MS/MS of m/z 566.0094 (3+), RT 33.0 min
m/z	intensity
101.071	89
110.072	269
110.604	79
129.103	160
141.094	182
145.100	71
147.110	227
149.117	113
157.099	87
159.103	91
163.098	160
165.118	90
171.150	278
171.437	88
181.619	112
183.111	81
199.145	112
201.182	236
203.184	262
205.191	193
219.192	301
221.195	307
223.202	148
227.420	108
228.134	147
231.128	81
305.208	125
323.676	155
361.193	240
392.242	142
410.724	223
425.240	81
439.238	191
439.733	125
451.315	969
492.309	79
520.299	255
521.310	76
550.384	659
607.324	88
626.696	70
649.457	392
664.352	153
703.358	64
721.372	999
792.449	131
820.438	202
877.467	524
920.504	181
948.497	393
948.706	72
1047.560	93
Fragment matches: {"451.32": "y_1", "550.38": "y_2", "649.46": "y_3", "392.24": "b_1", "520.30": "b_3", "607.32": "b_4", "664.35": "b_5", "721.37": "b_6", "820.44": "b_7", "877.47": "b_8", "948.50": "b_9", "1047.56": "b_10", "703.36": "b_6-18", "492.31": "a_3", "792.45": "a_7", "920.50": "a_9", "228.13": "internal VGA", "305.21": "intact tag"}
Best candidate: (+304.21)-SGASGGVGAVVVK(+304.21)
Reliability: 99%
Alternative assignments: none found
Theoretical neutral mass: 1695.0140 Da
Precursor error: -4.5 ppm
Explained intensity: 52%
Cleavages seen: 11 of 12
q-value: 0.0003
Observed mass: 1695.006 Da
Order taken from the database: G2-A3

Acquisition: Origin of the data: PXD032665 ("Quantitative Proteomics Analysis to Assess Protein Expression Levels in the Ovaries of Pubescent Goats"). Species sampled: Capra hircus. Sample details: strain: Anhui white goat; material: ovary; itraq mix: prepubertal and pubertal ovaries. The protease here was trypsin. Acquisition was done on Q Exactive HF.